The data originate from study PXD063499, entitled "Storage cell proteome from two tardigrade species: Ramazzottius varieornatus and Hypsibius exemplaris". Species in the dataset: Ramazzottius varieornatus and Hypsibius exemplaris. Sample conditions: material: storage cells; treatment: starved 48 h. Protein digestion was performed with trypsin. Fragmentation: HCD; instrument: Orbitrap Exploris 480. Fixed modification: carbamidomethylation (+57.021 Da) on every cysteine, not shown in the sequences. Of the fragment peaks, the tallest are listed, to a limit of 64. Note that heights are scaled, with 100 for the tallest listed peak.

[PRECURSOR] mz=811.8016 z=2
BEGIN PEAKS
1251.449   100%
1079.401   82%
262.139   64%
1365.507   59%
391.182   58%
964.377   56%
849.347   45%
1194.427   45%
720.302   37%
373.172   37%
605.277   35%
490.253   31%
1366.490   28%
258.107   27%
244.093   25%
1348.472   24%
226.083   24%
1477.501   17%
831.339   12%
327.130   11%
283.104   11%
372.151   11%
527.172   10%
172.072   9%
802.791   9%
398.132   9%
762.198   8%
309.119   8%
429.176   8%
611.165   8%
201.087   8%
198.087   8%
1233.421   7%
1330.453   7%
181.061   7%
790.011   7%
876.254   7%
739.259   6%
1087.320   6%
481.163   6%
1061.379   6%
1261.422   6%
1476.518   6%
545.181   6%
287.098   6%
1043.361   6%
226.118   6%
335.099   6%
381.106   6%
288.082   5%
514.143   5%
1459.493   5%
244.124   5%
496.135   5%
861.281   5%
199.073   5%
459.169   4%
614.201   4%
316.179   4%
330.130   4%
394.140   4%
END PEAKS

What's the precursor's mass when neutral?
The m/z less the proton mass (1.00728), all multiplied by 2, is 1621.589 Da.

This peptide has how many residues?
Length: 15 residues.

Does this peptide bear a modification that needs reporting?
No reportable modification.

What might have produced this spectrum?
GAENGDDDEDDVEDK
Estimated confidence: high, 99%
Lower-ranked matches: none

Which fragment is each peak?
NG internal 172.072 | AE internal 201.087 | EN-H2O internal 226.083 | EN internal 244.093 | b3 258.107 | y2 262.139 | NGD internal 287.098 | GDD internal 288.082 | DDV internal 330.130 | b4 372.151 | y3-H2O 373.172 | y3 391.182 | b5 429.176 | EDDV internal 459.169 | y4 490.253 | b6-NH3 527.172 | y5 605.277 | y6 720.302 | y13-NH3²⁺ 739.259 | precursor-H2O²⁺ 802.791 | y7-H2O 831.339 | y7 849.347 | y8 964.377 | y9 1079.401 | y10 1194.427 | y11 1251.449 | y12-NH3 1348.472 | y13-H2O 1476.518 | y13-NH3 1477.501

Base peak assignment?
The peak at m/z 1251.449 is assigned to y11, which represents the last 11 residues (GDDDEDDVEDK), charge 1+.

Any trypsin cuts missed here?
None present.

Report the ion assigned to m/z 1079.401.
For m/z 1079.401, the assignment is y9: the last 9 residues (DDEDDVEDK), charge 1+.

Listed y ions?
y2, y3, y4, y5, y6, y7, y8, y9, y10 and y11.